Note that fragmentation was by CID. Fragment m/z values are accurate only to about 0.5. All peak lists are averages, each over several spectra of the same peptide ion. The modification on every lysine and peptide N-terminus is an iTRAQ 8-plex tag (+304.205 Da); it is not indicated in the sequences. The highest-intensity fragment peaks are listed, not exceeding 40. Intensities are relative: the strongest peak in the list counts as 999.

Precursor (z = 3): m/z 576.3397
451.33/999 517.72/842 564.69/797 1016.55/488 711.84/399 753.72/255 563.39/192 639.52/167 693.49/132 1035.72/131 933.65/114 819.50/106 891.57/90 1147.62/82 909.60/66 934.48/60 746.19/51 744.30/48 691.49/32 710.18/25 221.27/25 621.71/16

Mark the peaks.
* 451.33 = y1
* 693.49 = y3
* 909.60 = y5
* 933.65 = b6
* 517.72 = b7++
* 1147.62 = b8
* 563.39 = y2-NH3
* 891.57 = y5-H2O
* 1016.55 = b7-H2O
* 934.48 = b6 M+1

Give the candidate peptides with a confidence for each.
TGELIDTIEK, 0.99

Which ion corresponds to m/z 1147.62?
m/z 1147.62 is b8: the first 8 residues (TGELIDTI), charge 1+.

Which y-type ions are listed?
y1, y3 and y5.

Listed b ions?
b6, b7 and b8.